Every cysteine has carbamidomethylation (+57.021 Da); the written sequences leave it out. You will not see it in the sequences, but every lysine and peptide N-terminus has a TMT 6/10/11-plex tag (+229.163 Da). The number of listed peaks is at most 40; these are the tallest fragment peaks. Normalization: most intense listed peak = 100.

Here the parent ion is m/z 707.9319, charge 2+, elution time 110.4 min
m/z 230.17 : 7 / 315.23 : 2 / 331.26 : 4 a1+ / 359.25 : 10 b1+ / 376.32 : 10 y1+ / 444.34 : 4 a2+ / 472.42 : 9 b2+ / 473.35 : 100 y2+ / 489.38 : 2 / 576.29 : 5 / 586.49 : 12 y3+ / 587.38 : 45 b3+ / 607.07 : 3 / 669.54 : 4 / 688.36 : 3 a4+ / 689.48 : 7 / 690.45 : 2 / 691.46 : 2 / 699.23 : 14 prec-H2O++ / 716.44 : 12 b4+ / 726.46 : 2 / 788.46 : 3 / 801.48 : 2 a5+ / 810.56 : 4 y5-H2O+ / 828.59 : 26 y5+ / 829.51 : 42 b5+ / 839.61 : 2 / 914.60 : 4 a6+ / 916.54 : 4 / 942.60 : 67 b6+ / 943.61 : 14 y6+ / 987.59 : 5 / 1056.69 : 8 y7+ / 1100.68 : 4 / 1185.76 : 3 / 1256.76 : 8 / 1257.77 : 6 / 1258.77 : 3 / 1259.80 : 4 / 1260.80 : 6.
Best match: EIDELIPK (confidence 99%)
Modified residues: only the fixed ones | Formula: C59[13C]8H113N11[15N]2O19 | Error: +0.5 ppm | Intensity explained: 82% | Cleavages seen: 7 of 7 | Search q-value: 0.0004

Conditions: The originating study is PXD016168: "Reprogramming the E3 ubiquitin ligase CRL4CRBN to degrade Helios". The sample material stems from Homo sapiens. Experimental condition: run type: fraction series; strain: Jurkat; material: cells; health: T-cell acute lymphoblastic leukemia cell line; time: 4 hours; tmt channels: vehicle (DMSO) x3, ALV1 1 µM, ALV2 1 µM; fraction: 23. Proteolytic enzyme: trypsin. Instrument = Orbitrap Fusion Lumos; fragmentation = CID. The fragment scans are low resolution (about ±0.5 m/z).